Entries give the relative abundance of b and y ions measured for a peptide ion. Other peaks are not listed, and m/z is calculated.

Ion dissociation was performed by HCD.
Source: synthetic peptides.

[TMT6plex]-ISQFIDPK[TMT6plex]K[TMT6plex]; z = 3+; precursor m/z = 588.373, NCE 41
m/z=343.2543 y=18 ion=b1; m/z=376.2757 y=22 ion=y1; m/z=415.7968 y=100 ion=y3(2+); m/z=430.2863 y=10 ion=b2
m/z=558.3448 y=17 ion=b3; m/z=603.3865 y=1 ion=y6(2+); m/z=705.4133 y=15 ion=b4; m/z=710.9318 y=3 ion=y8(2+)
m/z=733.5336 y=3 ion=y2; m/z=818.4974 y=6 ion=b5; m/z=830.5864 y=15 ion=y3; m/z=933.5243 y=34 ion=b6
m/z=945.6133 y=3 ion=y4; m/z=1205.7659 y=1 ion=y6

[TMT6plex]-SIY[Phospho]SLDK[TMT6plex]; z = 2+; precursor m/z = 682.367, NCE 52
m/z=317.2022 y=100 ion=b1; m/z=376.2757 y=54 ion=y1; m/z=430.2863 y=32 ion=b2; m/z=491.3027 y=11 ion=y2
m/z=604.3867 y=4 ion=y3; m/z=673.3160 y=8 ion=b3; m/z=691.4188 y=4 ion=y4; m/z=760.3480 y=3 ion=b4

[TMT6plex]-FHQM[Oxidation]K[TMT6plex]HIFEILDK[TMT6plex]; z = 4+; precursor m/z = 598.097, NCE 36
m/z=321.6817 y=11 ion=b3(2+); m/z=376.2757 y=88 ion=y1; m/z=377.2386 y=7 ion=b1; m/z=382.8880 y=7 ion=b5(3+)
m/z=395.1994 y=4 ion=b4(2+); m/z=428.5743 y=66 ion=b6(3+); m/z=466.2690 y=29 ion=b7(3+); m/z=491.3027 y=98 ion=y2
m/z=514.2975 y=20 ion=b2; m/z=515.2918 y=27 ion=b8(3+); m/z=558.3060 y=70 ion=b9(3+); m/z=573.8284 y=16 ion=b5(2+)
m/z=583.3442 y=16 ion=y10(3+); m/z=596.0007 y=10 ion=b10(3+); m/z=604.3867 y=100 ion=y3; m/z=642.3561 y=31 ion=b3
m/z=698.8998 y=4 ion=b7(2+); m/z=717.4708 y=36 ion=y4; m/z=772.4340 y=6 ion=b8(2+); m/z=800.9950 y=2 ion=y9(2+)
m/z=836.9553 y=18 ion=b9(2+); m/z=846.5134 y=34 ion=y5; m/z=893.4974 y=5 ion=b10(2+); m/z=993.5818 y=53 ion=y6
m/z=1007.5529 y=2 ion=b12(2+); m/z=1106.6659 y=7 ion=y7

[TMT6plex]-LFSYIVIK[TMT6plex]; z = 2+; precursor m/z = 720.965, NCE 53
m/z=343.2543 y=100 ion=b1; m/z=376.2757 y=42 ion=y1; m/z=489.3598 y=19 ion=y2; m/z=490.3227 y=52 ion=b2
m/z=577.3547 y=67 ion=b3; m/z=588.4282 y=9 ion=y3; m/z=740.4180 y=25 ion=b4; m/z=853.5021 y=5 ion=b5

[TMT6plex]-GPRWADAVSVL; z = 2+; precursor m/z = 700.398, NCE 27
m/z=132.1019 y=3 ion=y1; m/z=231.1703 y=11 ion=y2; m/z=287.1917 y=2 ion=b1; m/z=318.2024 y=4 ion=y3
m/z=399.2346 y=2 ion=b5(2+); m/z=456.7481 y=51 ion=b6(2+); m/z=488.3079 y=1 ion=y5; m/z=492.2667 y=6 ion=b7(2+)
m/z=540.3455 y=1 ion=b3; m/z=541.8008 y=26 ion=b8(2+); m/z=585.3169 y=65 ion=b9(2+); m/z=634.8511 y=100 ion=b10(2+)
m/z=912.4889 y=2 ion=b6; m/z=983.5260 y=2 ion=b7; m/z=1082.5945 y=8 ion=b8; m/z=1169.6265 y=6 ion=b9
m/z=1268.6949 y=1 ion=b10

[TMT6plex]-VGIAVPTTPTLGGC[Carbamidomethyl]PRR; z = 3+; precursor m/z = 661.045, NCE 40
m/z=175.1190 y=21 ion=y1; m/z=214.6400 y=1 ion=y3(2+); m/z=329.2386 y=10 ion=b1; m/z=351.6768 y=1 ion=y6(2+)
m/z=386.2601 y=16 ion=b2; m/z=408.2189 y=4 ion=y7(2+); m/z=428.2728 y=3 ion=y3; m/z=458.7427 y=2 ion=y8(2+)
m/z=499.3441 y=38 ion=b3; m/z=507.2691 y=19 ion=y9(2+); m/z=557.7929 y=4 ion=y10(2+); m/z=570.3813 y=100 ion=b4
m/z=645.3250 y=2 ion=y5; m/z=656.8431 y=11 ion=y12(2+); m/z=669.4497 y=67 ion=b5; m/z=702.3464 y=8 ion=y6
m/z=706.3774 y=2 ion=y13(2+); m/z=741.8959 y=2 ion=y14(2+); m/z=815.4305 y=6 ion=y7; m/z=826.9487 y=3 ion=y16(2+)
m/z=867.5501 y=6 ion=b7; m/z=904.0085 y=1 ion=b16(2+); m/z=916.4781 y=5 ion=y8; m/z=968.5978 y=3 ion=b8
m/z=1013.5309 y=16 ion=y9; m/z=1114.5786 y=3 ion=y10; m/z=1215.6262 y=2 ion=y11; m/z=1312.6791 y=7 ion=y12

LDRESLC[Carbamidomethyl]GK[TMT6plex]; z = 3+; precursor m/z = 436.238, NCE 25
m/z=217.1522 y=4 ion=y2(2+); m/z=297.1676 y=36 ion=y3(2+); m/z=301.1506 y=3 ion=b5(2+); m/z=353.7096 y=2 ion=y4(2+)
m/z=357.6927 y=4 ion=b6(2+); m/z=376.2757 y=23 ion=y1; m/z=385.2194 y=2 ion=b3; m/z=433.2972 y=100 ion=y2
m/z=437.7080 y=2 ion=b7(2+); m/z=514.2620 y=3 ion=b4; m/z=539.7975 y=6 ion=y7(2+); m/z=593.3278 y=55 ion=y3
m/z=597.3109 y=22 ion=y8(2+); m/z=601.2940 y=34 ion=b5; m/z=714.3781 y=51 ion=b6; m/z=874.4088 y=2 ion=b7

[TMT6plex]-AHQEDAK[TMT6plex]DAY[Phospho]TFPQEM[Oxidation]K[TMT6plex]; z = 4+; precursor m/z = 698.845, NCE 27
m/z=262.1592 y=1 ion=y2(2+); m/z=326.6805 y=3 ion=y3(2+); m/z=376.2757 y=7 ion=y1; m/z=439.2362 y=100 ion=y5(2+)
m/z=512.7704 y=6 ion=y6(2+); m/z=523.3112 y=9 ion=y2; m/z=556.5992 y=5 ion=b10(3+); m/z=590.2817 y=13 ion=b11(3+)
m/z=619.8483 y=1 ion=b7(2+); m/z=639.3046 y=11 ion=b12(3+); m/z=652.3537 y=14 ion=y3; m/z=677.3618 y=8 ion=b8(2+)
m/z=712.8804 y=3 ion=b9(2+); m/z=714.3417 y=5 ion=b14(3+); m/z=757.3559 y=8 ion=b15(3+); m/z=780.4123 y=4 ion=y4
m/z=834.3952 y=4 ion=b10(2+); m/z=877.4651 y=11 ion=y5; m/z=884.9190 y=9 ion=b11(2+); m/z=958.4532 y=74 ion=b12(2+)
m/z=1071.0089 y=4 ion=b14(2+)

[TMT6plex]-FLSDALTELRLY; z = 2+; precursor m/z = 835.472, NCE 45
m/z=182.0812 y=5 ion=y1; m/z=295.1652 y=9 ion=y2; m/z=377.2386 y=68 ion=b1; m/z=490.3227 y=20 ion=b2
m/z=564.3504 y=33 ion=y4; m/z=577.3547 y=14 ion=b3; m/z=692.3817 y=100 ion=b4; m/z=693.3930 y=49 ion=y5
m/z=763.4188 y=64 ion=b5; m/z=876.5028 y=28 ion=b6; m/z=977.5505 y=10 ion=b7; m/z=978.5618 y=34 ion=y8
m/z=1093.5887 y=6 ion=y9; m/z=1106.5931 y=7 ion=b8; m/z=1293.7048 y=7 ion=y11

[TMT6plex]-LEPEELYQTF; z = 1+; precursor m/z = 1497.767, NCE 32
m/z=343.2543 y=23 ion=b1; m/z=472.2969 y=92 ion=b2; m/z=569.3496 y=5 ion=b3; m/z=698.3922 y=30 ion=b4
m/z=827.4348 y=100 ion=b5; m/z=940.5189 y=75 ion=b6; m/z=1026.4779 y=6 ion=y8; m/z=1103.5822 y=51 ion=b7
m/z=1231.6407 y=37 ion=b8; m/z=1332.6885 y=12 ion=b9

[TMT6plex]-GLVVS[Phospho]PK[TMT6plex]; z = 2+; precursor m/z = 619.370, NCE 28
m/z=287.1917 y=4 ion=b1; m/z=376.2757 y=9 ion=y1; m/z=400.2757 y=15 ion=b2; m/z=473.3285 y=100 ion=y2
m/z=499.3441 y=16 ion=b3; m/z=598.4125 y=10 ion=b4; m/z=640.3268 y=2 ion=y3; m/z=739.3953 y=2 ion=y4